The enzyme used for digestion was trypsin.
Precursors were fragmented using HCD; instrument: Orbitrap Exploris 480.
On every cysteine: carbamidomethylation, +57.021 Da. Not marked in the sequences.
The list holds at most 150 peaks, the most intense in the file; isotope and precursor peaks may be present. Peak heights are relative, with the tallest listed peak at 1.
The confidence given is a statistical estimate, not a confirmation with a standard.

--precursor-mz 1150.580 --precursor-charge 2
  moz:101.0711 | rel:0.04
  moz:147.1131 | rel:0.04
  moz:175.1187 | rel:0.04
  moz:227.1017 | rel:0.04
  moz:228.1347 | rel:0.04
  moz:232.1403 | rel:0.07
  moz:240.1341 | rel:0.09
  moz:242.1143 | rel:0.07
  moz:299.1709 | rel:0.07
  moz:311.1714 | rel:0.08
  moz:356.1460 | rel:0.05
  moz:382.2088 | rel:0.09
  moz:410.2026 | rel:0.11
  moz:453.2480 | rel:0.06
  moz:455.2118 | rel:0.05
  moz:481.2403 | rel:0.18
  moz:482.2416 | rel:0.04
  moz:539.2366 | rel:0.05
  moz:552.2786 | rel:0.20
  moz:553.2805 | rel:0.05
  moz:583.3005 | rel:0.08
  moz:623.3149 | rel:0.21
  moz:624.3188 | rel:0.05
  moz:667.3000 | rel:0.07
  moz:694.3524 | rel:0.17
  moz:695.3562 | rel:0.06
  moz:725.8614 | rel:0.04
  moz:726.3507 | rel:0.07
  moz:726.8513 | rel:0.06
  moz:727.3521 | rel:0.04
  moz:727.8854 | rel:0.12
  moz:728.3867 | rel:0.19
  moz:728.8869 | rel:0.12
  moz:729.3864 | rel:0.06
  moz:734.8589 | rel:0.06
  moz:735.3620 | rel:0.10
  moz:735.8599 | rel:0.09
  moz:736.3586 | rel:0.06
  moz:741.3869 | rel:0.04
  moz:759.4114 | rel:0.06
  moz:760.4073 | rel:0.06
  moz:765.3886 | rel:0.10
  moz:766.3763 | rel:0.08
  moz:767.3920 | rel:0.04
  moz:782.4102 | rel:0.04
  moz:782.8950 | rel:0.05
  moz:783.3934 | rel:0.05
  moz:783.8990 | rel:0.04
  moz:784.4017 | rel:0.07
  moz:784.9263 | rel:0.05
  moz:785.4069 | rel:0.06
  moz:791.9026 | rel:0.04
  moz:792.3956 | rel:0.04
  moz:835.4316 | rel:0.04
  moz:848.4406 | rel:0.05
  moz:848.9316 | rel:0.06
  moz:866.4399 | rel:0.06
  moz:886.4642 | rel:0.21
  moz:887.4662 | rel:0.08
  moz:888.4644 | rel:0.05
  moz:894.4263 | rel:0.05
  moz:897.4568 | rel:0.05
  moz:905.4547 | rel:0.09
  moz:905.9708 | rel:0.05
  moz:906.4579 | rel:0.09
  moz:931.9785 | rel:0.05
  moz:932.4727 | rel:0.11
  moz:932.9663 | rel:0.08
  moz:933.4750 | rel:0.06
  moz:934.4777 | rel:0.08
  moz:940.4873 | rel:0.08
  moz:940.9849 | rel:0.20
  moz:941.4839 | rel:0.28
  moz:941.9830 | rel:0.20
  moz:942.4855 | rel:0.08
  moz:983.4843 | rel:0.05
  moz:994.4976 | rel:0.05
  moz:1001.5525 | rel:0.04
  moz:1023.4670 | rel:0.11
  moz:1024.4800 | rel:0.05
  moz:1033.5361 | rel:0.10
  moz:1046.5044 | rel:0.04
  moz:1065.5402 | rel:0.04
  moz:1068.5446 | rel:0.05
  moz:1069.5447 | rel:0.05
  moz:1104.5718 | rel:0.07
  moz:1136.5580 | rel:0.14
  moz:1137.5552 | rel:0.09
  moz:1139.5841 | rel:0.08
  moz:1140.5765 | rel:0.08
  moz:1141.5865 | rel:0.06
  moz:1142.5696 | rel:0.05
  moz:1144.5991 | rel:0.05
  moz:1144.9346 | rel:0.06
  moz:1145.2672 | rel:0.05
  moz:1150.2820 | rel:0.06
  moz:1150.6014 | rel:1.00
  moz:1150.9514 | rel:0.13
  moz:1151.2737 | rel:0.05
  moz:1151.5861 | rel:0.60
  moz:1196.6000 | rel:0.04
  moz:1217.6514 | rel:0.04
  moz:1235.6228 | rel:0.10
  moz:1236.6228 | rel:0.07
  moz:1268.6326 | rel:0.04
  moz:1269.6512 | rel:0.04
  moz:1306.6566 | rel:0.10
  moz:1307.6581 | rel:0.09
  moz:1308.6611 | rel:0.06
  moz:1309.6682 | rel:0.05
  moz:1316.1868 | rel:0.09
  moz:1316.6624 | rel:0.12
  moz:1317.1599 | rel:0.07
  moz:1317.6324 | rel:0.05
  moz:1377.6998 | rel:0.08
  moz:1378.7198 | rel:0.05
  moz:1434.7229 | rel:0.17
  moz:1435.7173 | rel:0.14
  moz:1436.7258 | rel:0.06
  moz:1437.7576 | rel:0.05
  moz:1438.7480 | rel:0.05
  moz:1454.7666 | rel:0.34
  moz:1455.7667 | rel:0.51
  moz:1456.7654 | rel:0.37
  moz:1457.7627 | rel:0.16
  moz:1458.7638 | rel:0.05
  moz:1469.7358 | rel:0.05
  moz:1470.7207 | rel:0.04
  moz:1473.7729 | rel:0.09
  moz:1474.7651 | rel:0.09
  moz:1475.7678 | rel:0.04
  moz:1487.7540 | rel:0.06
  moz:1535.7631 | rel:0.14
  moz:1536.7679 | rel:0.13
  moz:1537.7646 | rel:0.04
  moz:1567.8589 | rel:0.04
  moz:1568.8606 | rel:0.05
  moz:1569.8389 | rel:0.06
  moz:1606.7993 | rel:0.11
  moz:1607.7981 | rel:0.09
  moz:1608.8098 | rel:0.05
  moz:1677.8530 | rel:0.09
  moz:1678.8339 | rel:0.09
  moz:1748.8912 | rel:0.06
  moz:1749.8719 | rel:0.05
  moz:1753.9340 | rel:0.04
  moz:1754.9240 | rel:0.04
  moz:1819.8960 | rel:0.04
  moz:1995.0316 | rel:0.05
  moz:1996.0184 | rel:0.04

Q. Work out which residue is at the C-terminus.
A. Arginine, i.e. R.

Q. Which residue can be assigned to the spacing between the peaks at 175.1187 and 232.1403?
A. Between the peaks lies a gap of 57.0216, matching glycine (G), for which the residue mass is 57.0215.

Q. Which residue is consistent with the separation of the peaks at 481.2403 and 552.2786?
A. The match is alanine (A): gap 71.0383, residue mass 71.0371.

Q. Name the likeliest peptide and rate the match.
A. [Acetyl]-AQPAAAAAATGAAVIEQVQCFGR
Confidence in the match: very high, 99%

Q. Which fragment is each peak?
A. 623.3149 [b7] | 552.2786 [b6] | 481.2403 [b5] | 694.3524 [b8] | 1434.7229 [y13] | 1535.7631 [y14] | 1136.5580 [y9] | 1435.7173 [y13 iso1] | 1536.7679 [y14 iso1] | 1606.7993 [y15] | 1023.4670 [y8] | 410.2026 [b4] | 1306.6566 [y11] | 765.3886 [b9] | 1235.6228 [y10] | 1307.6581 [y11 iso1] | 1607.7981 [y15 iso1] | 382.2088 [a4] | 906.4579 [b11-H2O iso1] | 1137.5552 [y9 iso1] | 1677.8530 [y16] | 240.1341 [PAA internal] | 905.4547 [b11-H2O] | 1377.6998 [y12] | 311.1714 [a3] | 766.3763 [y6] | 667.3000 [y5] | 299.1709 [GAAV internal] | 1236.6228 [y10 iso1] | 232.1403 [y2] | 242.1143 [b2] | 695.3562 [b8 iso1] | 1436.7258 [y13 iso2] | 1748.8912 [y17] | 1308.6611 [y11 iso2] | 453.2480 [a5] | 866.4399 [b10] | 539.2366 [y4] | 894.4263 [y7] | 994.4976 [b12] | 624.3188 [b7 iso1] | 1309.6682 [y11 iso3] | 553.2805 [b6 iso1] | 1608.8098 [y15 iso2] | 1537.7646 [y14 iso2] | 1819.8960 [y18] | 175.1187 [y1] | 482.2416 [b5 iso1] | 101.0711 [imm. Q] | 1065.5402 [b13]
Likely co-fragmented peptide: TNDRPSIGNLAGANSLLNALPEEVIQHTFNLK [z=3] - 147.1131 [y1] | 759.4114 [y6] | 1068.5446 [b10] | 1139.5841 [b11] | 1196.6000 [b12] | 1454.7666 [y12] | 1567.8589 [y13]